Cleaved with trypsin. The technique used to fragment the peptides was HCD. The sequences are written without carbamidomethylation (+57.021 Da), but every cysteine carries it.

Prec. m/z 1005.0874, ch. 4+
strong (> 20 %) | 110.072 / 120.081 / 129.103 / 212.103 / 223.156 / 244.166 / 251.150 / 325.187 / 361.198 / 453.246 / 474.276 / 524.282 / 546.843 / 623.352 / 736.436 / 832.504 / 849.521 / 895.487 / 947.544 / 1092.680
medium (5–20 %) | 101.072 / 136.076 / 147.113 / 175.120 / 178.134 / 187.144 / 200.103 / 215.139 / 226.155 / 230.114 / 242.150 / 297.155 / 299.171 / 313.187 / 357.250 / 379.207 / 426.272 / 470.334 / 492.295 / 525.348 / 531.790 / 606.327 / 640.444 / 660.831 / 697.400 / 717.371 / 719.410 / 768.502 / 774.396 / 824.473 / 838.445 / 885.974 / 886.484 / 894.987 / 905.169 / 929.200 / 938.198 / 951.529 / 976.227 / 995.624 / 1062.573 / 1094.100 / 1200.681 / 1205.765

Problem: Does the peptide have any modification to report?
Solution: Yes. To be listed: deamidation on N8.

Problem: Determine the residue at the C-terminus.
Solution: K = lysine.

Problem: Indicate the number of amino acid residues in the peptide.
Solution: The peptide is 37 residues long.

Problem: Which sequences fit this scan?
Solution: {"HLQLAIRN[Deamidated]DEELNKLLGKVTIAQGGVLPNIQAVLLPK": "99%"}

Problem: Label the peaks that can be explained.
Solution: immonium Q = 101.072; immonium H = 110.072; y1-18 = 129.103; y1 = 147.113; int. TI-28 = 187.144; int. AQ = 200.103; int. PN = 212.103; int. TI = 215.139; a2 = 223.156; y2-18 = 226.155; int. LQ = 242.150; y2 = 244.166; b2 = 251.150; int. QAV = 299.171; int. QLA = 313.187; int. LPN = 325.187; y3 = 357.250; b3-18 = 361.198; b3 = 379.207; int. LQLA = 426.272; int. PNIQ = 453.246; y4 = 470.334; b8^2+ = 474.276; b4 = 492.295; int. PNIQA = 524.282; b9^2+ = 531.790; y10^2+ = 546.843; int. PNIQAV = 623.352; y6 = 640.444; b11^2+ = 660.831; b12^2+ = 717.371; y7 = 768.502; b13^2+ = 774.396; b22^3+ = 824.473; b14^2+ = 838.445; b15-18^2+ = 885.974; b15-17^2+ = 886.484; b15^2+ = 894.987; b15^2+ 13C = 895.487; b25^3+ = 905.169; b26^3+ = 938.198; b8 = 947.544; b16^2+ = 951.529; y9 = 995.624; b9 = 1062.573; y10 = 1092.680; b21^2+ = 1200.681; y11 = 1205.765